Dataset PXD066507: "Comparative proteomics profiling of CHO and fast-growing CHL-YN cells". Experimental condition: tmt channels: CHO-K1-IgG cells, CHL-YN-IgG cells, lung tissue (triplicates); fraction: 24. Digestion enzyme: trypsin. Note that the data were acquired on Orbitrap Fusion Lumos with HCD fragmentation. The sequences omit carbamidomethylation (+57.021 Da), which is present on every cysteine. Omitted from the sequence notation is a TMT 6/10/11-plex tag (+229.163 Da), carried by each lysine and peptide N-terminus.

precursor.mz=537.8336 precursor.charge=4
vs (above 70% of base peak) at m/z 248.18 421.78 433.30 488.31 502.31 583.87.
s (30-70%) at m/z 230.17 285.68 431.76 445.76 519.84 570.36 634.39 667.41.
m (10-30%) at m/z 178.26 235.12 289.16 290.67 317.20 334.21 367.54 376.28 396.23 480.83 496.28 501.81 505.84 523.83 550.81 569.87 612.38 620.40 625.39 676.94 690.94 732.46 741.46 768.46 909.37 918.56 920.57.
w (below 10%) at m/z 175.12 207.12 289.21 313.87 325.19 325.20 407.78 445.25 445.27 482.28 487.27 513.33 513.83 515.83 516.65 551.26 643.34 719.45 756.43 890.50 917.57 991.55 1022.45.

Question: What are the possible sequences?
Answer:
1) SPAKPVQTITPHGK (0.99)

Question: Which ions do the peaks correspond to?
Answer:
- internal PH-CO, 207.12
- intact tag, 230.17
- internal PH, 235.12
- y3 2+, 285.68
- a1, 289.21
- b1, 317.20
- internal PVQ, 325.19
- y4 2+, 334.21
- y1, 376.28
- b4 2+, 421.78
- y2, 433.30
- b6 2+, 519.84
- y3, 570.36
- b7 2+, 583.87
- b8-H2O 2+, 625.39
- b8 2+, 634.39
- y4, 667.41
- b9 2+, 690.94
- b10-H2O 2+, 732.46
- b10 2+, 741.46
- y5, 768.46